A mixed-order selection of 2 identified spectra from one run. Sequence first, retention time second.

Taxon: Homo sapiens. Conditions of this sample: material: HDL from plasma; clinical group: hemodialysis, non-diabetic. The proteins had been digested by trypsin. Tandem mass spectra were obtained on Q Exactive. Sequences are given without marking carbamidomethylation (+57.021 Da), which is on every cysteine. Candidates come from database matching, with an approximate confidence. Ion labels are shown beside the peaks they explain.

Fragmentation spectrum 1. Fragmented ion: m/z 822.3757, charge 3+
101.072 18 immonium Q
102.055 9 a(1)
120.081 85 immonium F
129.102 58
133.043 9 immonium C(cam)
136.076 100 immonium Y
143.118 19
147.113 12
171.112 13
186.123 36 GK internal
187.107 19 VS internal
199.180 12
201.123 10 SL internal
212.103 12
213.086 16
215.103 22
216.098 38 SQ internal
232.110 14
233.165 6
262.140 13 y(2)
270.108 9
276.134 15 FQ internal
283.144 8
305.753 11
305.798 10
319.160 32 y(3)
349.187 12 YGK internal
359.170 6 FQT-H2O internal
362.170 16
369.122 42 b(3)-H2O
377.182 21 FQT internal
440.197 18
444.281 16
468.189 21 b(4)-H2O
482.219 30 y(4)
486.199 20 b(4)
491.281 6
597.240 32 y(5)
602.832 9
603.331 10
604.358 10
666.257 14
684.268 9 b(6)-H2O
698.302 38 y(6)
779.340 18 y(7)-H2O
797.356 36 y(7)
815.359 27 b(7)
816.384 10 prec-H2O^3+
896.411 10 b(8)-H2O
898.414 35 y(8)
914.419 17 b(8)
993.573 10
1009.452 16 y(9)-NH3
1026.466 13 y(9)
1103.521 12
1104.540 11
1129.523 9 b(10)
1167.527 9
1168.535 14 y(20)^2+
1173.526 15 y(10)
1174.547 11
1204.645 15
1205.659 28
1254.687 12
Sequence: EPCVESLVSQYFQTVTDYGKD
Certainty: almost certain, 99%
RT: 53.4 min

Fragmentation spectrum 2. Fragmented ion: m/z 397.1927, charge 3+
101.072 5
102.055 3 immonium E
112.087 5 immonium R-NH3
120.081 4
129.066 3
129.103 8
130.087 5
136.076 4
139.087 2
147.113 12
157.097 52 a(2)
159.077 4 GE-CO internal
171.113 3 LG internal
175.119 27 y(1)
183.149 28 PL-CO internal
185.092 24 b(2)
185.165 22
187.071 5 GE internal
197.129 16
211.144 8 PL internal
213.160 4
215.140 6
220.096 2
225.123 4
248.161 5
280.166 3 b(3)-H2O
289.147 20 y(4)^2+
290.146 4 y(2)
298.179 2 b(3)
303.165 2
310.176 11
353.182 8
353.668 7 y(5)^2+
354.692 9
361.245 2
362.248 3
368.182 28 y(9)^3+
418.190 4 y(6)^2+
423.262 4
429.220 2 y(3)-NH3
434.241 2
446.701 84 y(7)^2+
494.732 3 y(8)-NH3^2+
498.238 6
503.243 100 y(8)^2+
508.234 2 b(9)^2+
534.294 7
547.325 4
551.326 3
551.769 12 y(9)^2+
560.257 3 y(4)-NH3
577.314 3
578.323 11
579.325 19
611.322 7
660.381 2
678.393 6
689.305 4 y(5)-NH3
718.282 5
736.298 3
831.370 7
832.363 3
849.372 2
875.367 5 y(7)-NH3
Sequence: SPLGEEMRDR
Certainty: almost certain, 99%
RT: 24.9 min